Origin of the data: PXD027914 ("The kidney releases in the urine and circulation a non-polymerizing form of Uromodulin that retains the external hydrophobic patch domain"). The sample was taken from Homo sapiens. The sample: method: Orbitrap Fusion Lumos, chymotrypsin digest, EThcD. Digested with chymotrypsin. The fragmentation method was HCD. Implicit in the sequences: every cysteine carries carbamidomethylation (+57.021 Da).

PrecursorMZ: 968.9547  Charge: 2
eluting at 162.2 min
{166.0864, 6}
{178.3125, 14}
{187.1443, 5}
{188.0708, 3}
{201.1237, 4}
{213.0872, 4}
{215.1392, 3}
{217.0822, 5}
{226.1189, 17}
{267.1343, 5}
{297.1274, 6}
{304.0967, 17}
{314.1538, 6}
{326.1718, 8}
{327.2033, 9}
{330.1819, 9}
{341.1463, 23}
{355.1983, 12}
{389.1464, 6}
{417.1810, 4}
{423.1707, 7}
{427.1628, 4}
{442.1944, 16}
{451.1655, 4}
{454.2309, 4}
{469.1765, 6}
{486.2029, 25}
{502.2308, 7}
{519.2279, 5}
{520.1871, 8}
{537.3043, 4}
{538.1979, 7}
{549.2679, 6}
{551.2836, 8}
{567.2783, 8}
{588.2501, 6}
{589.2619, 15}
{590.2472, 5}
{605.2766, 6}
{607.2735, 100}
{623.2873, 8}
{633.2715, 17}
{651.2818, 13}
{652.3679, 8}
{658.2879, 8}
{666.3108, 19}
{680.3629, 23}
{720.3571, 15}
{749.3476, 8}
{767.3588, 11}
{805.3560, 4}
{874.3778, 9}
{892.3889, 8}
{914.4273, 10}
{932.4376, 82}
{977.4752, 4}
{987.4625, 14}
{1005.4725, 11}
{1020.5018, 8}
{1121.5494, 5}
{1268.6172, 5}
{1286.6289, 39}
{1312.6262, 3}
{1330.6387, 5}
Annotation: y1 (166.0864); y2 (267.1343); y5 (607.2735); y6 (720.3571); y8 (932.4376); y12 (1286.6289); b3 (304.0967); b4 (451.1655); b5 (538.1979); b6 (651.2818); b9 (892.3889); b10 (1005.4725); b13 (1330.6387); y5-H2O (589.2619); y5-NH3 (590.2472); y8-H2O (914.4273); y12-H2O (1268.6172); b5-H2O (520.1871); b6-H2O (633.2715); b9-H2O (874.3778); b10-H2O (987.4625); b13-H2O (1312.6262); a4 (423.1707); a6 (623.2873); a10 (977.4752); int. SI (201.1237); int. PD (213.0872); int. DT (217.0822); int. PQ (226.1189); int. IPD (326.1718); int. PQD (341.1463); int. IPSG (355.1983); int. PQDT (442.1944); int. DLPQ (454.2309); int. PDLPQ (551.2836); int. PSGIPD (567.2783); int. PDLPQD (666.3108)
Rank 1: MGN[Deamidated]FSIPSGIPDLPQDTF - 95%
PTMs: deamidation on N3; Calculated mass: 1935.8924 Da; Explained intensity: 72%; Backbone bonds with an ion: 10 of 17; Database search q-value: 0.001; From protein: Beta-galactosidase (GLB1, P16278); Protein positions: 553-570; Precursor neutral mass: 1935.895 Da; Residues whose order the peaks leave open: M1-N3, P7-G9, P11-D12, P14-D16